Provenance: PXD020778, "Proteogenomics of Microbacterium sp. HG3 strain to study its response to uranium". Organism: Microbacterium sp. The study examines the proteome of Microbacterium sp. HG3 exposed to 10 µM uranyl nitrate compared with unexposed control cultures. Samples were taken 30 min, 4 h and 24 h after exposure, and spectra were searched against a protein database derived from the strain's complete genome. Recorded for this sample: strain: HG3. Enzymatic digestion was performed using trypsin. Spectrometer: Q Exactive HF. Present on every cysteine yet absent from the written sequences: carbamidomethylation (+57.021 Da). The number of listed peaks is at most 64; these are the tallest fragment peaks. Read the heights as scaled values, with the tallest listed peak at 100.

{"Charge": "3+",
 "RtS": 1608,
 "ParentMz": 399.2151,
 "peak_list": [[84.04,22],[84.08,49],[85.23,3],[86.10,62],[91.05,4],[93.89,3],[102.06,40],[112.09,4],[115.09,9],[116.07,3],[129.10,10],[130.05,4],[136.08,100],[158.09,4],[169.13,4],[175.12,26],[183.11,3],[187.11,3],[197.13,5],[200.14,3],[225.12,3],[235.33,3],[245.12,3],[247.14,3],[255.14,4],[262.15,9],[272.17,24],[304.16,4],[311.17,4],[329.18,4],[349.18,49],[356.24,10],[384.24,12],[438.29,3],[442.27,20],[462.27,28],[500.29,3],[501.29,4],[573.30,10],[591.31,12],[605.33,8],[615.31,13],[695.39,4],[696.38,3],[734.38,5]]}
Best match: KAELYELSSR
How sure: 99%
Also possible: none
Formula: C52H86N14O18 | Calculated mass: 1194.6245 Da | Error: -0.8 ppm | Explained intensity: 77% | Bond coverage: 8 of 9 | Measured neutral mass: 1194.623 Da
Explained peaks: [(84.04, "imm E-H2O"), (84.08, "imm K-NH3"), (86.10, "imm L/I"), (102.06, "imm E"), (112.09, "imm R-NH3"), (136.08, "imm Y"), (158.09, "y1-NH3"), (175.12, "y1"), (183.11, "b2-NH3"), (200.14, "b2"), (245.12, "y2-NH3"), (262.15, "y2"), (311.17, "b3-H2O"), (329.18, "b3"), (349.18, "y3"), (442.27, "b4"), (462.27, "y4"), (573.30, "y5-H2O"), (591.31, "y5"), (605.33, "b5"), (734.38, "b6")]